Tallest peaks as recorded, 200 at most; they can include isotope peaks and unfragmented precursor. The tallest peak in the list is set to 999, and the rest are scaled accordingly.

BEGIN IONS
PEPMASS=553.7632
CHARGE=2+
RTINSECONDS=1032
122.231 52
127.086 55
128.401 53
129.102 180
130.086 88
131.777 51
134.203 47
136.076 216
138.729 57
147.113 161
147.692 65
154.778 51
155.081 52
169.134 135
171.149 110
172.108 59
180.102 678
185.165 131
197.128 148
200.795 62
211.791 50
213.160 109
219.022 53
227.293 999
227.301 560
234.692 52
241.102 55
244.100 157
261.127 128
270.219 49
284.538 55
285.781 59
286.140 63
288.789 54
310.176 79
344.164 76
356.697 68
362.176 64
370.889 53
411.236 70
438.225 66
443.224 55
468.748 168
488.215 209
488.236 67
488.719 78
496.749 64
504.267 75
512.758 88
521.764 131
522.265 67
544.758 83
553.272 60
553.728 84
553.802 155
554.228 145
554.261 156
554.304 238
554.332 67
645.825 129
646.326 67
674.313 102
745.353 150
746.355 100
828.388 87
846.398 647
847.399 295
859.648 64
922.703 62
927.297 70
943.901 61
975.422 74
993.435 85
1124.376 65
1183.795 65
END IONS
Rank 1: LM[+15.9949]TAYNSYK, near certain, 99%
PTMs: oxidation on M2 | Error: +0.4 ppm | Matched intensity: 34% | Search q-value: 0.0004 | Residues whose order the peaks leave open: Y5-S7
What each peak is:
846.40,y7
847.40,y7 M+1
136.08,imm(Y)
488.22,y8-H2O 2+
129.10,y1-H2O
147.11,y1
745.35,y6
197.13,b2-CH4SO
521.76,precursor-CH4SO 2+
261.13,b2
674.31,y5
746.36,y6 M+1
130.09,y1-NH3
828.39,y7-H2O
993.44,y8
544.76,precursor-H2O 2+
310.18,y2
488.72,y8-H2O 2+ M+1
344.16,b3-H2O
975.42,y8-H2O
522.27,precursor-CH4SO 2+ M+1
362.18,b3

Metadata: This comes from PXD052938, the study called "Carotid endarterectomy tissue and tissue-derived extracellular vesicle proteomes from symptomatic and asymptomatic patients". The sample under study is from Homo sapiens. Tissue was pulverised and extracted in RIPA buffer. EVs were isolated by collagenase digestion, size exclusion chromatography and density gradient ultracentrifugation. Digestion used the PreOmics iST kit (Lys-C/trypsin). Label-free LC-MS/MS was run on an Orbitrap Exploris 480. Proteolytic enzyme: trypsin. Tandem mass spectra were obtained on Orbitrap Exploris 480 by means of HCD fragmentation.